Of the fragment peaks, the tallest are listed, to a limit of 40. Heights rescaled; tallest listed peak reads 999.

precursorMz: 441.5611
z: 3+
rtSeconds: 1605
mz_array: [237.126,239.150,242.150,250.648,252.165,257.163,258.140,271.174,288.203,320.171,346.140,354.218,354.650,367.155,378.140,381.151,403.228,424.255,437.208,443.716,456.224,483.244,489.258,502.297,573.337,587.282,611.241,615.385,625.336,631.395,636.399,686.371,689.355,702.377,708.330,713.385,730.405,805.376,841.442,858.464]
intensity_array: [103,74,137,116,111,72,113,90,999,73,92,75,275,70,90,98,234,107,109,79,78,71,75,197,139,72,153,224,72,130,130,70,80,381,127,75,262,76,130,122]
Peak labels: 288.20: y(2) +IR, 403.23: y(3) +D, 502.30: y(4) +V, 615.39: y(5) +L, 730.41: y(6) +D, 858.46: y(7) +Q, 354.65: b(6)++, 271.17: y(2)-NH3, 713.39: y(6)-NH3, 841.44: y(7)-NH3, 489.26: y(8)-H2O++, 346.14: b(6)-NH3++, 381.15: internal HQD
Proposed sequence: PTEHQDLVDIR - 0.99
Molecular formula: C56H91N17O20 | Theoretical neutral mass: 1321.6626 Da | Matched intensity: 50% | Cleavages seen: 6 of 10 | Measured neutral mass: 1321.661 Da

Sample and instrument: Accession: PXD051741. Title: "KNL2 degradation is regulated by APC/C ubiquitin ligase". The origin of the sample is Arabidopsis thaliana. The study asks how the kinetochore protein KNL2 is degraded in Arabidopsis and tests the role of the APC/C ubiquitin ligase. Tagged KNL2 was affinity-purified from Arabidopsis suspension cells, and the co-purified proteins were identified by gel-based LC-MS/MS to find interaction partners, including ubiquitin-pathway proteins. Conditions of this sample: extract: IgG bead affinity purification, in-gel tryptic digest. The enzyme used for digestion was trypsin. Acquired on maXis.